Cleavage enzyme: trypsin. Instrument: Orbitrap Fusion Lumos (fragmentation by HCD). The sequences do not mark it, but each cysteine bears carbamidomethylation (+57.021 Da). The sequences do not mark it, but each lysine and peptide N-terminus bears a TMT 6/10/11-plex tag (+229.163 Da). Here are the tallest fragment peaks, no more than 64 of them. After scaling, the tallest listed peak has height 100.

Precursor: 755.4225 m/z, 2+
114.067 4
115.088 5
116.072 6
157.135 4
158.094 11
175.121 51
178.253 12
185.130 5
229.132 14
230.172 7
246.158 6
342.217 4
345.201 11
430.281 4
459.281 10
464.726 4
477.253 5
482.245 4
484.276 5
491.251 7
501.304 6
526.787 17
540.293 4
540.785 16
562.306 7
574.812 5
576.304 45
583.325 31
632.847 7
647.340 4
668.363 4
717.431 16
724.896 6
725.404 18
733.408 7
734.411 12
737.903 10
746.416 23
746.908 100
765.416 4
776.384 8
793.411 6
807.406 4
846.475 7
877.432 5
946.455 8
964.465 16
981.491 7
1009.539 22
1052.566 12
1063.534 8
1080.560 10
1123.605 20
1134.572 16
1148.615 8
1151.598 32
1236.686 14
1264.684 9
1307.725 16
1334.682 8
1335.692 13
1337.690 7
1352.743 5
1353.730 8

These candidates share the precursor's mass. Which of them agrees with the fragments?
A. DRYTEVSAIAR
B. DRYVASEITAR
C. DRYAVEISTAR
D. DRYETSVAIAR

DRYETSVAIAR, listed as D. Per candidate, the matched b and y ions number 17 for A, 11 for B, 11 for C and 19 for D.

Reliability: 0.99
Assignments: 157.14: internal AI-CO; 158.09: y1-NH3; 175.12: y1; 185.13: internal AI; 229.13: y2-NH3; 230.17: tag ion; 246.16: y2; 342.22: y3-NH3; 345.20: b1; 430.28: y4; 482.25: b6-H2O++; 484.28: b2-NH3; 491.25: b6++; 501.30: b2; 540.79: b7++; 574.81: y10-NH3++; 576.30: b8++; 583.33: y10++; 632.85: b9++; 647.34: b3-NH3; 668.36: b10++; 717.43: y7; 746.42: precursor-H2O++; 746.91: precursor-NH3++; 765.42: a4; 776.38: b4-NH3; 793.41: b4; 846.48: y8; 877.43: b5-NH3; 964.47: b6-NH3; 981.49: b6; 1009.54: y9; 1052.57: a7; 1063.53: b7-NH3; 1080.56: b7; 1123.61: a8; 1134.57: b8-NH3; 1148.62: y10-NH3; 1151.60: b8; 1236.69: a9; 1264.68: b9